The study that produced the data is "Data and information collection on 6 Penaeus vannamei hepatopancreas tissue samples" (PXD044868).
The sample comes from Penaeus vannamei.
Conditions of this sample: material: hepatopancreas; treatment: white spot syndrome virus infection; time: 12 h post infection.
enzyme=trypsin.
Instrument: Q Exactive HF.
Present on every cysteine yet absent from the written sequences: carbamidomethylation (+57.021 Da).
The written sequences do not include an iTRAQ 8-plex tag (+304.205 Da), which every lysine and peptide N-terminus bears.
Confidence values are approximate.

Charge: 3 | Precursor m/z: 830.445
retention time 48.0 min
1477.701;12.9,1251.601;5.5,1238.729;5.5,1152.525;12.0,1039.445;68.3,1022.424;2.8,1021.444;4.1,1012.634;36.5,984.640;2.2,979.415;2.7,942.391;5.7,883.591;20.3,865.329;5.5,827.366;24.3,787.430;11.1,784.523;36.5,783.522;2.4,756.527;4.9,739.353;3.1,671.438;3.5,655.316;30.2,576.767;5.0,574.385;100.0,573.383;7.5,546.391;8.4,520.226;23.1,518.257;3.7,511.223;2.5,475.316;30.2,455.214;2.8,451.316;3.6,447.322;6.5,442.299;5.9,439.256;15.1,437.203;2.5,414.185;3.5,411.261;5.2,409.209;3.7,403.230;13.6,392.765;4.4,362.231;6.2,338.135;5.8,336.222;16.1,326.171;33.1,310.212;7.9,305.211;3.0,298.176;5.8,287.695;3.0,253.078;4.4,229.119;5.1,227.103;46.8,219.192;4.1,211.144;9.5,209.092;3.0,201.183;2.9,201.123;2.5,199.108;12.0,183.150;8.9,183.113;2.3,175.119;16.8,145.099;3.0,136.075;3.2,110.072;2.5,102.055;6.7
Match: GLVPIVEPEVLPDGDHDLDR
Match probability: 99%
Next best: -
Elemental formula: C103[13C]7H177N28[15N]O36
Calculated mass: 2488.3116 Da
Cleavages seen: 16 of 19
Neutral mass: 2488.313 Da
Specificity: one end was not made by the enzyme
Explained peaks:
- 175.12: y(1)
- 403.23: y(3)
- 518.26: y(4)
- 655.32: y(5)
- 827.37: y(7)
- 414.19: y(7)^2
- 942.39: y(8)
- 1039.45: y(9)
- 520.23: y(9)^2
- 1152.53: y(10)
- 576.77: y(10)^2
- 1251.60: y(11)
- 1477.70: y(13)
- 739.35: y(13)^2
- 362.23: b(1)
- 475.32: b(2)
- 574.39: b(3)
- 671.44: b(4)
- 784.52: b(5)
- 883.59: b(6)
- 1012.63: b(7)
- 1238.73: b(9)
- 1022.42: y(9)-17
- 511.22: y(9)-18^2
- 447.32: a(2)
- 546.39: a(3)
- 756.53: a(5)
- 984.64: a(7)
- 183.15: internal-PI-28
- 199.11: internal-EP-28
- 201.12: internal-VE-28
- 209.09: internal-EP-18
- 211.14: internal-PI
- 227.10: internal-EP
- 229.12: internal-VE
- 310.21: internal-LVP
- 326.17: internal-VEP
- 439.26: internal-PIVE
- 455.21: internal-VEPE
- 102.06: imm. E
- 110.07: imm. H
- 305.21: tag ion